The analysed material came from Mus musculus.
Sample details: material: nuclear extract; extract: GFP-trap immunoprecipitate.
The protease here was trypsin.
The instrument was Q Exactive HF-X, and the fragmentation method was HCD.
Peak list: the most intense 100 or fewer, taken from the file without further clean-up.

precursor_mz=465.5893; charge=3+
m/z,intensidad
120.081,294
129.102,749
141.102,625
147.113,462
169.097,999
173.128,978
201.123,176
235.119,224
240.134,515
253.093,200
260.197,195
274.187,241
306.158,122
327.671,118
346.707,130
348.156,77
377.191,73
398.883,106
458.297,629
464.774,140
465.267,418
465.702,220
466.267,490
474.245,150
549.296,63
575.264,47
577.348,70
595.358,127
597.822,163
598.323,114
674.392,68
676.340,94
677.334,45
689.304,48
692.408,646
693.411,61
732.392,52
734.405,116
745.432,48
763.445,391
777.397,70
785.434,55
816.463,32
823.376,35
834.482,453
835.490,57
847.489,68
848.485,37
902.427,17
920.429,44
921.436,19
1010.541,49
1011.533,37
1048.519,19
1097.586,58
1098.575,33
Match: SIPSYLSEKDKK
Confidence: 0.99
Next best: none close
PTMs: none
Theoretical neutral mass: 1393.7453 Da
Error: +0.6 ppm
Share of listed intensity explained: 27%
Bonds covered: 5 of 11
Protein match: Ankyrin repeat domain-containing protein 11 (Ankrd11, E9Q4F7)
Location: 932-943
Species: Mus musculus
Order not shown by the fragments: S1-I2, S4-Y5, S7-K11
Annotation:
129.102 y1-H2O
147.113 y1
173.128 a2
201.123 b2
348.156 PSY internal
398.883 y10+++
549.296 y9++
597.822 y10++
598.323 y10++ isotope
734.405 y6
847.489 y7
848.485 y7 isotope
1097.586 y9